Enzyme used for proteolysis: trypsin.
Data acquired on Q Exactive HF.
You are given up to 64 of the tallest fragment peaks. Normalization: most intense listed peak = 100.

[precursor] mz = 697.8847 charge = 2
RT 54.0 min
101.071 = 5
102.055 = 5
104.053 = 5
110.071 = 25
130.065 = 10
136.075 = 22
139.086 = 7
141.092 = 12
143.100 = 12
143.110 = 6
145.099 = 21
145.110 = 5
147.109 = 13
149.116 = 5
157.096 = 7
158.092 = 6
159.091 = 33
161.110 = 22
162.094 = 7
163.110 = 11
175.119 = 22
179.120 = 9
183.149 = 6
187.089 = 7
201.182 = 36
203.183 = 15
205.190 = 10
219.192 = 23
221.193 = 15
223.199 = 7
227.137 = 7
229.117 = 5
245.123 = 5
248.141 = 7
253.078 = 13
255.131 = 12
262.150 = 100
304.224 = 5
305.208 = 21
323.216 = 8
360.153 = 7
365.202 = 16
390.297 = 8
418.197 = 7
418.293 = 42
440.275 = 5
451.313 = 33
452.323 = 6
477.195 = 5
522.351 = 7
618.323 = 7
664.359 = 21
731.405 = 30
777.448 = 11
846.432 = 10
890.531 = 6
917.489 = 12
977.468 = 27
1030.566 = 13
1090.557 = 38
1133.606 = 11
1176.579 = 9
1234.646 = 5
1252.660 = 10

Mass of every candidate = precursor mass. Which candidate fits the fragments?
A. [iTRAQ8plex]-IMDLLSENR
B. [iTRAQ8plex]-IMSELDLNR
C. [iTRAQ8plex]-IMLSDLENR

Option A. Matches among the b and y ions: 10 for A, 4 for B and 5 for C.

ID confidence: 99%
Peak identities: 175.119: y1, 418.197: y3, 618.323: y5, 731.405: y6, 846.432: y7, 977.468: y8, 418.293: b1, 664.359: b3, 777.448: b4, 890.531: b5, 158.092: y1-NH3, 390.297: a1, 102.055: Imm-E, 104.053: Imm-M